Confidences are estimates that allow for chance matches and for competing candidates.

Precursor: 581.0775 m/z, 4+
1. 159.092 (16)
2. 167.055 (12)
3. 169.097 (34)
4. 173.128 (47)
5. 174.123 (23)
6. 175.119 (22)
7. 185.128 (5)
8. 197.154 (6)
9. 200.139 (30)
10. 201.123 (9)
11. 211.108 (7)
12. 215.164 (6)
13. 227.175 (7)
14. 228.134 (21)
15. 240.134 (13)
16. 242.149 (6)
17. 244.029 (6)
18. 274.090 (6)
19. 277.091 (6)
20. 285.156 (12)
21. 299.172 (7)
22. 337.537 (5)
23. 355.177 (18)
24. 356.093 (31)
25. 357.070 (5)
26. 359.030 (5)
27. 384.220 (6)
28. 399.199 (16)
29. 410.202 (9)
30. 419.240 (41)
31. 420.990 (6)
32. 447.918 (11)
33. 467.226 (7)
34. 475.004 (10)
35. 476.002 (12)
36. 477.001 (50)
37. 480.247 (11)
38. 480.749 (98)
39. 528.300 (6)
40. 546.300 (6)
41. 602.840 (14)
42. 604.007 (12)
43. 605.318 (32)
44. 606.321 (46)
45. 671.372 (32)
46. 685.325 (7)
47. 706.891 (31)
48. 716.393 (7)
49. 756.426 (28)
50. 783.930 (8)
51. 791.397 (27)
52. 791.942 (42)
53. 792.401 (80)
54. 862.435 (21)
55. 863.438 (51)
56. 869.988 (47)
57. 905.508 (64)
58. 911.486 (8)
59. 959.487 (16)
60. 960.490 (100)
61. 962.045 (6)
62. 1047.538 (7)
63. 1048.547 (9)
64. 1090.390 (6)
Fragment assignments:
y1	175.119
internal-AGV	228.134
internal-IAG	242.149
b2	285.156
internal-NIA	299.172
b3	399.199
y11³⁺	447.918
y14³⁺	528.300
y9²⁺	546.300
y10²⁺	602.840
y17³⁺	604.007
y11²⁺	671.372
y12²⁺	706.891
b20³⁺	716.393
y13²⁺	756.426
y14²⁺	791.942
y16²⁺	869.988
y17²⁺	905.508
y18²⁺	962.045
Top candidate: [+57.0215]-VQNIAGVAVAHINGFISELRR
Chance of being right: 0.50

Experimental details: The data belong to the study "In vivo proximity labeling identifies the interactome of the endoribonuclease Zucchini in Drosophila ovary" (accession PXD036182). organism=Drosophila melanogaster. Conditions of this sample: material: ovary; extract: streptavidin-enriched biotinylated peptides. Proteins were subjected to digestion with trypsin. Instrument: Orbitrap Eclipse (fragmentation by HCD).